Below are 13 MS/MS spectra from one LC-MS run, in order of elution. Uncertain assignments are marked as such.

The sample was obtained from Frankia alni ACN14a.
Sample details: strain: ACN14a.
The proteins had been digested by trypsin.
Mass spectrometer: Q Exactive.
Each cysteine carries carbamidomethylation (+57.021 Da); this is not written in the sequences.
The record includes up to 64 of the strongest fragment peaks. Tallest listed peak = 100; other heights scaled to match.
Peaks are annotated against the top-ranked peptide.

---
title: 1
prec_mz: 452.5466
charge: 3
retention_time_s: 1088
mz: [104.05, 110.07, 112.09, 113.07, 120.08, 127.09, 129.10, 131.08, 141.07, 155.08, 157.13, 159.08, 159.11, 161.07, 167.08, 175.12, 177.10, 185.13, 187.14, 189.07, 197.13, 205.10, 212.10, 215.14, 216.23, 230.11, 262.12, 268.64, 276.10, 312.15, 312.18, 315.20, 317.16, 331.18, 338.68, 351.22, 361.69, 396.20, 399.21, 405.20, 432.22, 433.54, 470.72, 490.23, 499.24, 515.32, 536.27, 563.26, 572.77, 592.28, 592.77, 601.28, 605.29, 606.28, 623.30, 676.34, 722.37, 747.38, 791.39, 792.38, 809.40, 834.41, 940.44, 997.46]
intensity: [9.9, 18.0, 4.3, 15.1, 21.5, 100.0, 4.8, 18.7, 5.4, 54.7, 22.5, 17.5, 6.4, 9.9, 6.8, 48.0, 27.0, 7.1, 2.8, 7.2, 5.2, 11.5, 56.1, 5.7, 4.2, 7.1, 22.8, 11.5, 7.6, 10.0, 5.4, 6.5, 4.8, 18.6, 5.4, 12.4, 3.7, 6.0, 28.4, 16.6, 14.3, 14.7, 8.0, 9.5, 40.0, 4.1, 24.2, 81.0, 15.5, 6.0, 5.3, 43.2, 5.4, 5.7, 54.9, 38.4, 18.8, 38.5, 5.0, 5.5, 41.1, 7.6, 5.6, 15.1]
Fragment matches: y1 = 175.12, y2 = 312.18, y3 = 399.21, y4 = 536.27, y4^2 = 268.64, y5 = 623.30, y6 = 722.37, y6^2 = 361.69, y7 = 809.40, y7^2 = 405.20, y8 = 940.44, y8^2 = 470.72, y9 = 997.46, y9^2 = 499.24, y10^2 = 572.77, y11^2 = 601.28, y12^3 = 433.54, b2 = 155.08, b3 = 212.10, y5-H2O = 605.29, y5-NH3 = 606.28, y7-H2O = 791.39, y7-NH3 = 792.38, y7-H2O^2 = 396.20, y9-H2O^2 = 490.23, y11-H2O^2 = 592.28, y11-NH3^2 = 592.77, a2 = 127.09, internal GM-CO = 161.07, internal GF-CO = 177.10, internal GM = 189.07, internal GF = 205.10, internal GFG = 262.12, internal GMS = 276.10, imm. M = 104.05, imm. H = 110.07, imm. R-NH3 = 112.09, imm. F = 120.08
Potential peptides: {"GPGFGMSVSHSHR": 0.99}
Looks chimeric with: ASAIMQER (2+), giving b2 = 159.08, b3 = 230.11, y3 = 432.22, y4 = 563.26, y5 = 676.34, y6 = 747.38, y7 = 834.41

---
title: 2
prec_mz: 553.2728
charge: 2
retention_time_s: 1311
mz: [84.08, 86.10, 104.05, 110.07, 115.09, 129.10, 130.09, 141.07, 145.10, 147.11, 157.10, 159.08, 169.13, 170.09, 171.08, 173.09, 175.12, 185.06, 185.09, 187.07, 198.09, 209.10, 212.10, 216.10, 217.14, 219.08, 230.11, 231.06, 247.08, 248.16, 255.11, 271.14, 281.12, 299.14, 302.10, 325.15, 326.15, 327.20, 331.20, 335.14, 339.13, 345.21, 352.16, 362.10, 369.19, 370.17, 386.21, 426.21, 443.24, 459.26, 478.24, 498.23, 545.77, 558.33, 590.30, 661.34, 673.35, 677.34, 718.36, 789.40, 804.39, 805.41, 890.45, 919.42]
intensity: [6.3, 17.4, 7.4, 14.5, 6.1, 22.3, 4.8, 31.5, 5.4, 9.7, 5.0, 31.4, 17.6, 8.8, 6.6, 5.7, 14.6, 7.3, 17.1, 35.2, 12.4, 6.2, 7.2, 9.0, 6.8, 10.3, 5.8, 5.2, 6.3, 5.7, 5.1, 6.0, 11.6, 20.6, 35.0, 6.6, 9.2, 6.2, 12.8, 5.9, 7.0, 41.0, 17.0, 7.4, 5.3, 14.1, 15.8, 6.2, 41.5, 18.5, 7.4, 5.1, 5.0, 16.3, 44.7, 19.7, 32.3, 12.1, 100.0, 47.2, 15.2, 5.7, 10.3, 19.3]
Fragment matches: y1 = 175.12, y4 = 386.21, y5 = 443.24, y6 = 590.30, y7 = 661.34, y8 = 718.36, y9 = 789.40, y10 = 890.45, b3 = 216.10, y4-NH3 = 369.19, y5-NH3 = 426.21, b3-H2O = 198.09, b4-H2O = 299.14, b5-H2O = 370.17, b7-H2O = 498.23, internal GPG = 212.10, internal TAG = 230.11
Potential peptides: {"GGTTAGAFGPGGR": 0.99}
Looks chimeric with: ADDMDVNPTK (2+), giving y1 = 147.11, b2 = 187.07, y2 = 248.16, b3 = 302.10, y3 = 345.21, y4 = 459.26, y5 = 558.33, y6 = 673.35, y7 = 804.39, y8 = 919.42

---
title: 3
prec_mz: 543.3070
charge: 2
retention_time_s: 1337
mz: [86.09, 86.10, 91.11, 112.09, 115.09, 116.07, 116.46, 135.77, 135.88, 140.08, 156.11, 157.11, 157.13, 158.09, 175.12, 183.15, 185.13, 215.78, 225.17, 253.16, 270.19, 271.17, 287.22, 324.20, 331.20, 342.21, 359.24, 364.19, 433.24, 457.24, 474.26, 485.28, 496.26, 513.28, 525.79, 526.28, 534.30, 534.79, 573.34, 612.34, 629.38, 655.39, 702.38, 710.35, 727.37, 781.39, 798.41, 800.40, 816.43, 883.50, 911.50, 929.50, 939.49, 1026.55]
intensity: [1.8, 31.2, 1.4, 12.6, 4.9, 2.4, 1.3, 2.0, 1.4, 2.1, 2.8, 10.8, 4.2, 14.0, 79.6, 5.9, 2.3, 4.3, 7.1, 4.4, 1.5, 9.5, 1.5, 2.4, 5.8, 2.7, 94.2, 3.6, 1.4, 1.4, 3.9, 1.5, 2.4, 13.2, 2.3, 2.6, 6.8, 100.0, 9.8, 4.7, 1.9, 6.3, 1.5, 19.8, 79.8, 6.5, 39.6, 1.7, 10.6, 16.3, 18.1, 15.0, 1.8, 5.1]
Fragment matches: y1 = 175.12, y3 = 359.24, y4 = 474.26, y5 = 573.34, y6 = 702.38, y7 = 816.43, y8 = 929.50, b2 = 270.19, b4 = 513.28, b5 = 612.34, b6 = 727.37, b6^2 = 364.19, b7 = 798.41, b8 = 911.50, y1-H2O = 157.11, y1-NH3 = 158.09, y2-NH3 = 271.17, y3-NH3 = 342.21, y4-NH3 = 457.24, b2-NH3 = 253.16, b4-NH3 = 496.26, b6-NH3 = 710.35, b7-NH3 = 781.39, a4 = 485.28, a8 = 883.50, precursor-H2O^2 = 534.30, precursor-NH3^2 = 534.79, internal AI-CO = 157.13, internal AI = 185.13, imm. L/I = 86.10, imm. R-NH3 = 112.09
Potential peptides: {"RLNEVDAIR": 0.99}

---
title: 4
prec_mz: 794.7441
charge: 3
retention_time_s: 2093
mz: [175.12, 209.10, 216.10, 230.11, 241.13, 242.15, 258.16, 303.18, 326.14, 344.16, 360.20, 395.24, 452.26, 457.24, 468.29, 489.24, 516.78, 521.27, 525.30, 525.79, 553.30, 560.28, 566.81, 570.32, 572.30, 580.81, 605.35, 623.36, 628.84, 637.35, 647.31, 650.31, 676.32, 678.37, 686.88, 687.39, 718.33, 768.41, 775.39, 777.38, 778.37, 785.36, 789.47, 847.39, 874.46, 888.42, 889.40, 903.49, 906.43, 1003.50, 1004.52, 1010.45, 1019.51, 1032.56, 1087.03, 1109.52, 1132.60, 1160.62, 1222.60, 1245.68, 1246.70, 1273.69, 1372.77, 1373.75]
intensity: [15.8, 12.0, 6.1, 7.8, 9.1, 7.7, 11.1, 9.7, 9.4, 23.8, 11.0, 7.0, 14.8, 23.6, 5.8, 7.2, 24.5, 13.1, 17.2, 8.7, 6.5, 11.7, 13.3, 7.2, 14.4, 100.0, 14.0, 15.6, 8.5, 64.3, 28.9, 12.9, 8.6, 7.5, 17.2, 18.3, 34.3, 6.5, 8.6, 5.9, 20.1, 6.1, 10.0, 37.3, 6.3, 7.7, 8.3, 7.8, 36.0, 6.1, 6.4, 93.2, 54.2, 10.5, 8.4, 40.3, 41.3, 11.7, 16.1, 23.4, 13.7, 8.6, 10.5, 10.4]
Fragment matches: y1 = 175.12, y2 = 303.18, y3 = 360.20, y4 = 489.24, y5 = 560.28, y6 = 647.31, y8 = 847.39, y9 = 1010.45, y10 = 1109.52, y11 = 1222.60, b2 = 258.16, b4 = 468.29, b5 = 605.35, b7 = 789.47, b7^2 = 395.24, b8^2 = 452.26, b9 = 1032.56, b9^2 = 516.78, b10 = 1160.62, b10^2 = 580.81, b11 = 1273.69, b11^2 = 637.35, b12 = 1372.77, b12^2 = 686.88, b13^2 = 768.41, b2-NH3 = 241.13, b10-NH3^2 = 572.30, b11-NH3^2 = 628.84, b12-NH3^2 = 678.37, b18-NH3^2 = 1003.50, internal ASA = 230.11, internal QL = 242.15, b12^2 isotope = 687.39
Potential peptides: {"TRPLHLANEQLVYEASAEGQR": 0.99}
Looks chimeric with: NTQLLLQQESGTTR (2+), giving b2 = 216.10, b3 = 344.16, b4 = 457.24, y5 = 521.27, b5 = 570.32, y6 = 650.31, y7 = 778.37, y8 = 906.43, y9 = 1019.51, y10 = 1132.60, y11 = 1245.68

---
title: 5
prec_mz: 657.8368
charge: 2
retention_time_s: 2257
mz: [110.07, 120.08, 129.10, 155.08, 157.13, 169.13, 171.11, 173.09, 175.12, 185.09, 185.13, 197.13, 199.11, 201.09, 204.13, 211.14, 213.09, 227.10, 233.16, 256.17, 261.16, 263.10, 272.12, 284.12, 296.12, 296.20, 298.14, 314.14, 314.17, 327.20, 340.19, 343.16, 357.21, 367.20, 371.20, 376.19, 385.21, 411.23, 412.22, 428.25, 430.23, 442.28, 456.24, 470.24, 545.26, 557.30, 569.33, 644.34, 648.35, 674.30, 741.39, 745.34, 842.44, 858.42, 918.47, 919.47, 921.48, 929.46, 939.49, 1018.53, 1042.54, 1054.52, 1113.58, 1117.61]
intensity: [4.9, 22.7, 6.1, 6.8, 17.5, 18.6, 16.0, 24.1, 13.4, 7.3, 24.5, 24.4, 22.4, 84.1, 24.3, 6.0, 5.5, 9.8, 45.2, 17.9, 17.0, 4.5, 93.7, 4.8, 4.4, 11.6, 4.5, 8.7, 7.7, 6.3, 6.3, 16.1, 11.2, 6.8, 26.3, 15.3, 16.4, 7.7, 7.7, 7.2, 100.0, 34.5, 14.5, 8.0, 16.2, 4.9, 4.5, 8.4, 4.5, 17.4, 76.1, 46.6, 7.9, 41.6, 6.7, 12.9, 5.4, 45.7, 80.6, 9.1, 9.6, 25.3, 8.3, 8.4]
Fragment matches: y1 = 175.12, y4 = 442.28, y5 = 557.30, y6 = 644.34, y7 = 741.39, y7^2 = 371.20, y8 = 842.44, y9 = 939.49, y9^2 = 470.24, y10 = 1054.52, b2 = 261.16, b3 = 376.19, y9-H2O = 921.48, a2 = 233.16, internal DAP = 284.12, internal DPT-H2O = 296.12, internal DPT = 314.14, imm. F = 120.08
Potential peptides: {"IFDPTPSDAPVR": 0.99}
Looks chimeric with: AEALALAEDPEGK (2+), giving b2 = 201.09, y2 = 204.13, b3 = 272.12, b4 = 385.21, y4 = 430.23, b5 = 456.24, y5 = 545.26, b6 = 569.33, y6 = 674.30, y7 = 745.34, y8 = 858.42, y9 = 929.46, y10 = 1042.54, y11 = 1113.58

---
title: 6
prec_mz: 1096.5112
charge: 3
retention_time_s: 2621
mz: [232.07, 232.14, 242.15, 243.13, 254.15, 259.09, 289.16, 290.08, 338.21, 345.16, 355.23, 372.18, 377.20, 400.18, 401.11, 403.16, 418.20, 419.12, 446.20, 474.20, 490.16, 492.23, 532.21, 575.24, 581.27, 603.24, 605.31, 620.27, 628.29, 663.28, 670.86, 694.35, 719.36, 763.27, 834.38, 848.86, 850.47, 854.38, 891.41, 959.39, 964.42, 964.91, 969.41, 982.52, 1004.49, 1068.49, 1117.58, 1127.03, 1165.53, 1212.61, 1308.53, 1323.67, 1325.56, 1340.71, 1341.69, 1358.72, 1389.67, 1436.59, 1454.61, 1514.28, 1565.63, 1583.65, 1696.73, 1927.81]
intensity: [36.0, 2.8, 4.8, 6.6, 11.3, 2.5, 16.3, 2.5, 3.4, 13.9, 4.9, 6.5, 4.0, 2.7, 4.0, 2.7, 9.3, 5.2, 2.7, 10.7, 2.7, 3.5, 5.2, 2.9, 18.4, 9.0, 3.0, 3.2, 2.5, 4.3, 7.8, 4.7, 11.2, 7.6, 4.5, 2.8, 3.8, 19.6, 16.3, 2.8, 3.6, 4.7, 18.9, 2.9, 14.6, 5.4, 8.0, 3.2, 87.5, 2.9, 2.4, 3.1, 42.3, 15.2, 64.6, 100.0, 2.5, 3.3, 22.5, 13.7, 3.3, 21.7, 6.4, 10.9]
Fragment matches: no ion series assigned
Potential peptides: unidentified

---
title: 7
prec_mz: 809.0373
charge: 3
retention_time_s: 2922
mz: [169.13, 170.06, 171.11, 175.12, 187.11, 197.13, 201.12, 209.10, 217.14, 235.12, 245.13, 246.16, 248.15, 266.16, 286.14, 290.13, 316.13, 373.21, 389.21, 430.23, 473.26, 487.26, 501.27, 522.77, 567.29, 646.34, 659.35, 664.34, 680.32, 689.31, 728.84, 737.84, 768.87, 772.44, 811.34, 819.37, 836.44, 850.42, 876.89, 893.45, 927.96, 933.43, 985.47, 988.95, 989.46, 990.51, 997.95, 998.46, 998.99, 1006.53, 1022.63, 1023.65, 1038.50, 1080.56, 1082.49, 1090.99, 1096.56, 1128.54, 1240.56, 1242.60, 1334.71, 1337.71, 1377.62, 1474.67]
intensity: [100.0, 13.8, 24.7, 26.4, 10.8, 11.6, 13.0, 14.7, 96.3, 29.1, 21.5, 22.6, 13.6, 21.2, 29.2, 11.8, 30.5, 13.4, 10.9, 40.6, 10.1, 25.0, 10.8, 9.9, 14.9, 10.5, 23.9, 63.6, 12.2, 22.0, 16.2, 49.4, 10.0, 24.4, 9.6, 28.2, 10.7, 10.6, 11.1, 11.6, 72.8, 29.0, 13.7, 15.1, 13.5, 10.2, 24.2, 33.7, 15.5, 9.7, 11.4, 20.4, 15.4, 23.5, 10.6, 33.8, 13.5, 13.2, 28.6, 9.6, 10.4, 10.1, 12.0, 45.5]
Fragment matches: y3 = 373.21, y3^2 = 187.11, y4 = 430.23, y5 = 567.29, y6 = 664.34, y7 = 850.42, y9 = 1038.50, y11 = 1240.56, y12 = 1377.62, y12^2 = 689.31, y13 = 1474.67, y13^2 = 737.84, y14^2 = 819.37, y15^2 = 876.89, y16^2 = 933.43, y17^2 = 997.95, y18^2 = 1090.99, b2 = 245.13, y6-H2O = 646.34, y13-H2O^2 = 728.84, y17-H2O^2 = 988.95, a2 = 217.14, internal PH = 235.12, internal WE = 316.13, y17^2 isotope = 998.46
Potential peptides: {"IMWELDYPHSDSTWPHGPEK": 0.99}

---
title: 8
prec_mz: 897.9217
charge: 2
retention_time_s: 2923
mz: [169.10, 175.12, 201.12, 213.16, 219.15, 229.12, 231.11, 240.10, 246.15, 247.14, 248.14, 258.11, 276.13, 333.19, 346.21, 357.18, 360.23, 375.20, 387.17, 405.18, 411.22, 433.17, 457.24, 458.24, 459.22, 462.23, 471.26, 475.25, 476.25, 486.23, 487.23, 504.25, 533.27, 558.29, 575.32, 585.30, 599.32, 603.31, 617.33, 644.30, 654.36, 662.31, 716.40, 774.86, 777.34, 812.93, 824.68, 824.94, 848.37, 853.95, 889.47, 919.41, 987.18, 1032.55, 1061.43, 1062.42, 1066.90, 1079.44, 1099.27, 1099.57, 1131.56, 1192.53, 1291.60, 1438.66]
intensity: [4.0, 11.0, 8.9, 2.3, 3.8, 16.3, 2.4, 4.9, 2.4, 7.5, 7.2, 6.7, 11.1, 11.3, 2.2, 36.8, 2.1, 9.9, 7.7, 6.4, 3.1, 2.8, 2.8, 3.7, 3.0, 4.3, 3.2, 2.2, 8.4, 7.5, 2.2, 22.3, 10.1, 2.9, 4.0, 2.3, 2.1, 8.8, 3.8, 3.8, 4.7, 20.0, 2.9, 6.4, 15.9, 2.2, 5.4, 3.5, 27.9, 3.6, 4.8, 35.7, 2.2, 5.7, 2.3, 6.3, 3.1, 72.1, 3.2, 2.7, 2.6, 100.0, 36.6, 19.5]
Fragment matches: y1 = 175.12, y3 = 333.19, y4 = 462.23, y5 = 533.27, y6 = 662.31, y7 = 777.34, y8 = 848.37, y9 = 919.41, y10 = 1079.44, y11 = 1192.53, y12 = 1291.60, y13 = 1438.66, b2 = 229.12, b3 = 357.18, b4 = 504.25, b5 = 603.31, b6 = 716.40, y6-H2O = 644.30, y10-H2O = 1061.43, y10-NH3 = 1062.42, y14-H2O^2 = 774.86, b4-H2O = 486.23, b5-H2O = 585.30, a2 = 201.12, a4 = 476.25, a5 = 575.32, internal VL = 213.16, internal FV-CO = 219.15, internal EQ-H2O = 240.10, internal FV = 247.14, internal QF-CO = 248.14, internal EQ = 258.11, internal QF = 276.13, internal FVL = 360.23, internal QFV = 375.20, internal EQF-H2O = 387.17, internal EQF = 405.18
Potential peptides: {"VEQFVLCAADEAESAR": 0.99}

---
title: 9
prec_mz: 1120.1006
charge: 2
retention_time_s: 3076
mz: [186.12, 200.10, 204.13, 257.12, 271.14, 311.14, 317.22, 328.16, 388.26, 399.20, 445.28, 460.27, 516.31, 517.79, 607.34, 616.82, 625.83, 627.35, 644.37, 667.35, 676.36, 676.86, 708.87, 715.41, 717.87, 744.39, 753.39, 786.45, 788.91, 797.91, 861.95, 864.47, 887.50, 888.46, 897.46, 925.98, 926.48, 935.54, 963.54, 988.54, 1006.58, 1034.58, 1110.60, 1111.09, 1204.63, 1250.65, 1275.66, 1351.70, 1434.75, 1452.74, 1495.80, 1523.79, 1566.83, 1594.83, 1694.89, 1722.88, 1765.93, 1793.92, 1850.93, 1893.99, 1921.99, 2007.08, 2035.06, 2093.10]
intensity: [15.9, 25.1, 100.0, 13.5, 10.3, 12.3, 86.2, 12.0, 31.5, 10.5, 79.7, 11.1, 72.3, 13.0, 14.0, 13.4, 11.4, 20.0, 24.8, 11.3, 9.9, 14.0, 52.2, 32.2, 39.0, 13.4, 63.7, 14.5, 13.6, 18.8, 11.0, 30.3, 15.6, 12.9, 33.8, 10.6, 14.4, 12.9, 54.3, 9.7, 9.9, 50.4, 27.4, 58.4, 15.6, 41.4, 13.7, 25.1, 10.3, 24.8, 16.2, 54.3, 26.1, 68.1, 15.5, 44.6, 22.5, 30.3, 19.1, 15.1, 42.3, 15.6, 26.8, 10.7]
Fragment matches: no ion series assigned
Potential peptides: unassigned

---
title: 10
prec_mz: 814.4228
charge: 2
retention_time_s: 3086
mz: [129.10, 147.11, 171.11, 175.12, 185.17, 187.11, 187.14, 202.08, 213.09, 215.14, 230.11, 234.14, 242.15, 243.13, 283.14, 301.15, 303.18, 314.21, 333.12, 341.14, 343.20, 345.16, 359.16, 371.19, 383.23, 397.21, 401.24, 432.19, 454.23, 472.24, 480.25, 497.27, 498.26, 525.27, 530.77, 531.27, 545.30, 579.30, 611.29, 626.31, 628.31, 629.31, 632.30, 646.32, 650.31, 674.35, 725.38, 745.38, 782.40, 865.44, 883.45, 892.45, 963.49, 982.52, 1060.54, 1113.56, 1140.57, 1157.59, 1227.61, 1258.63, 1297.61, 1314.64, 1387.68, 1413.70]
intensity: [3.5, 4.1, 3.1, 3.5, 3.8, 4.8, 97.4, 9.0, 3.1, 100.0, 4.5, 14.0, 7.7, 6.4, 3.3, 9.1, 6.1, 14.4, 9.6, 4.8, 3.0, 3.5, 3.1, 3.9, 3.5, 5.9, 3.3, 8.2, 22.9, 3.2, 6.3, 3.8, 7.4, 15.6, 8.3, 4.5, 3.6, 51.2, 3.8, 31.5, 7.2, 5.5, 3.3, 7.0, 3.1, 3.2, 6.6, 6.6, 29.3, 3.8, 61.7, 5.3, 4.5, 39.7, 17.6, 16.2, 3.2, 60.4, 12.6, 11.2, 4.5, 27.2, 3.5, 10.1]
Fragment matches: y1 = 147.11, y2 = 234.14, y3 = 397.21, y4 = 454.23, y5 = 525.27, y6 = 626.31, y7 = 725.38, y8 = 782.40, y9 = 883.45, y10 = 982.52, y11 = 1113.56, y12 = 1227.61, y13 = 1314.64, y14 = 1413.70, b2 = 215.14, b3 = 314.21, b4 = 401.24, b6 = 646.32, y1-H2O = 129.10, y9-H2O = 865.44, y13-NH3 = 1297.61, b4-H2O = 383.23, b5-H2O = 497.27, b5-NH3 = 498.26, b6-H2O = 628.31, b12-NH3 = 1157.59, a2 = 187.14, internal VS = 187.11, internal SN = 202.08, internal TAG = 230.11, internal VSN-H2O = 283.14, internal VSN = 301.15, internal SNM = 333.12, internal NMV = 345.16
Potential peptides: {"TLVSNMVTGVTAGYSK": 0.99}
Looks chimeric with: GAIETPPAFAEIEQR (2+), giving y1 = 175.12, b3 = 242.15, y2 = 303.18, b4 = 371.19, b5 = 472.24, y5 = 674.35, y6 = 745.38, y7 = 892.45, y8 = 963.49, y9 = 1060.54, y12 = 1387.68

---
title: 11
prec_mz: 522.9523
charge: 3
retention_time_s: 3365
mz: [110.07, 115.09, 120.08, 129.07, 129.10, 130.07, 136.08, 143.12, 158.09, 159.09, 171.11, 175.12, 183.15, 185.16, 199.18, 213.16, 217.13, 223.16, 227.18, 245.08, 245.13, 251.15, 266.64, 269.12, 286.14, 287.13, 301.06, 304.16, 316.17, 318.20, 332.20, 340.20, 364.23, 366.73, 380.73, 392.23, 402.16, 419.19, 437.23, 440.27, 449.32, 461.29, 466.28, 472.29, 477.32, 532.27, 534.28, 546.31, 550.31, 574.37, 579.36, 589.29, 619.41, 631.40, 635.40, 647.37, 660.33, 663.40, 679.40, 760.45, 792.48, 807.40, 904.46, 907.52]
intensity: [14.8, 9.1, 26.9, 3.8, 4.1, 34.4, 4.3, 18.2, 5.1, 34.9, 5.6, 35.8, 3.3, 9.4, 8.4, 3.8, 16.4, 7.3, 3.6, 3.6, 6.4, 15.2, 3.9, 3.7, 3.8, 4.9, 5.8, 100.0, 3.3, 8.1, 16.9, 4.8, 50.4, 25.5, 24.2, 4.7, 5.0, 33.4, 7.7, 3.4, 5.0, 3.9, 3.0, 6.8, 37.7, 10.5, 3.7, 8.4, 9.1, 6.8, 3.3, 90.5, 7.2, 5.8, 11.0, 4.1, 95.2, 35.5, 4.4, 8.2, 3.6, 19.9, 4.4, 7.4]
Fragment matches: y1 = 175.12, y2 = 304.16, y3 = 419.19, y4 = 532.27, y4^2 = 266.64, y5 = 589.29, y6 = 660.33, y7 = 807.40, y8 = 904.46, b2 = 227.18, b3 = 364.23, b4 = 477.32, b5 = 663.40, b5^2 = 332.20, b6 = 760.45, b6^2 = 380.73, b7 = 907.52, y1-NH3 = 158.09, y2-NH3 = 287.13, y3-NH3 = 402.16, y5-H2O^2 = 286.14, a2 = 199.18, a4 = 449.32, a5 = 635.40, internal AG = 129.07, internal GL-CO = 143.12, internal GL = 171.11, internal PF-CO = 217.13, internal IH-CO = 223.16, internal DE = 245.08, internal PF = 245.13, internal IH = 251.15, internal PFA = 316.17, internal HIW = 437.23, internal HIWP = 534.28, internal IHIW = 550.31, imm. H = 110.07, imm. F = 120.08, imm. W = 159.09
Potential peptides: {"IIHIWPFAGLDER": 0.99}

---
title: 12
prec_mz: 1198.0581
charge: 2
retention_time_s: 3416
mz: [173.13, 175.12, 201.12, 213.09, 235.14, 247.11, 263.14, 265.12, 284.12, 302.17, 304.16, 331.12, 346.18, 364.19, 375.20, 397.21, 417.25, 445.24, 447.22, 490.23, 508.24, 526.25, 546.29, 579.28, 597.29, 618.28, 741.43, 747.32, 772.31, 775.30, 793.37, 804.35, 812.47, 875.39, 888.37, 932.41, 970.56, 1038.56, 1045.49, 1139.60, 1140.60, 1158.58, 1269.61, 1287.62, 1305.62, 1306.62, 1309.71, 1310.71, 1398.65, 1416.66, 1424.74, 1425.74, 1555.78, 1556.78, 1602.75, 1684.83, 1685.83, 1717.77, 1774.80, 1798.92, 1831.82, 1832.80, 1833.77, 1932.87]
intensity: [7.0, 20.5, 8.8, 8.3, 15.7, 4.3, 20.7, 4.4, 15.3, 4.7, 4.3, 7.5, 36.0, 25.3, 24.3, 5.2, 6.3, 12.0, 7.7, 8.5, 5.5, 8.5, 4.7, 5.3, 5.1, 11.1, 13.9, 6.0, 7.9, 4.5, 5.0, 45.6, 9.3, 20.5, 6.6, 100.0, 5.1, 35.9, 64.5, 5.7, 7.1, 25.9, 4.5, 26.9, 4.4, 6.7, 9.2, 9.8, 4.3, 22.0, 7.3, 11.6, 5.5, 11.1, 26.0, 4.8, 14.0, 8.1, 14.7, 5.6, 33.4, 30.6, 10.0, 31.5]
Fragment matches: y1 = 175.12, y2 = 304.16, y3 = 375.20, y4 = 490.23, y5 = 618.28, y6 = 747.32, y7 = 804.35, y8 = 875.39, y9 = 932.41, y10 = 1045.49, y11 = 1158.58, y12 = 1287.62, y13 = 1416.66, y14 = 1602.75, y15 = 1717.77, y16 = 1774.80, y17 = 1831.82, y18 = 1932.87, b2 = 263.14, b3 = 364.19, b8 = 793.37, y12-H2O = 1269.61, y13-H2O = 1398.65, b3-H2O = 346.18, b4-H2O = 445.24, b5-H2O = 546.29, a2 = 235.14, internal TV-CO = 173.13, internal TV = 201.12, internal YT-H2O = 247.11, internal YT = 265.12, internal TVT = 302.17, internal TGGD = 331.12
Potential peptides: {"VYTVTGGDWEEILGAGEQDAER": 0.99}
Looks chimeric with: ELAPDALEMDLGTPEAPEQLVR (2+), giving b5 = 526.25, b6 = 597.29, y6 = 741.43, y7 = 812.47, y9 = 1038.56, y10 = 1139.60, y12 = 1309.71, y13 = 1424.74, y14 = 1555.78, y15 = 1684.83

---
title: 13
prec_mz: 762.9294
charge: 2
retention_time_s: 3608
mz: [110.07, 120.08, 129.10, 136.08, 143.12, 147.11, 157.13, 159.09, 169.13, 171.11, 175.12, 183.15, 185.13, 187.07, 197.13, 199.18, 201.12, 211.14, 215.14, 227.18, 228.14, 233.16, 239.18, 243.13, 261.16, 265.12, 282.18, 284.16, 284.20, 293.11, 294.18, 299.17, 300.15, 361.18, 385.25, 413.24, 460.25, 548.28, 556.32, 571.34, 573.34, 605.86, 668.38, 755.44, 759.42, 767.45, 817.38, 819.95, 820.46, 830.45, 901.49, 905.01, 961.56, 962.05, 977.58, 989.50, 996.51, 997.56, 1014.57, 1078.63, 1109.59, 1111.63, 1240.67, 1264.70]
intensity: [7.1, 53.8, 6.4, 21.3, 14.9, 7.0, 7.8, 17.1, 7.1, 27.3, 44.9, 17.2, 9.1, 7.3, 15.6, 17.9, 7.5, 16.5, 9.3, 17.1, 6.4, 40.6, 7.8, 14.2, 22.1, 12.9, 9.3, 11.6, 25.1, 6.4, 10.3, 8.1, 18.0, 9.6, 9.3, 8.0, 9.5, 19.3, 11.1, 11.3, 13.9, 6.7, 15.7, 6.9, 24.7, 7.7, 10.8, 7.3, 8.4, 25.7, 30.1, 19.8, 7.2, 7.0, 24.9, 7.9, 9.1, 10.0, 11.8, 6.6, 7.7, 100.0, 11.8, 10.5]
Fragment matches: y1 = 147.11, y2 = 294.18, y6 = 668.38, y7 = 767.45, y9 = 977.58, y10 = 1078.63, y12 = 1264.70, b2 = 261.16, y1-H2O = 129.10, a2 = 233.16, internal GGL = 228.14, internal LAD = 300.15, imm. F = 120.08
Potential peptides: {"FLADTPLVGGLFFK": 0.95}
Looks chimeric with: LGIEPLAAWLVADR (2+), giving b2 = 171.11, y1 = 175.12, b3 = 284.20, y3 = 361.18, b4 = 413.24, y4 = 460.25, y5 = 573.34, y6 = 759.42, y7 = 830.45, y8 = 901.49, y9 = 1014.57, y10 = 1111.63, y11 = 1240.67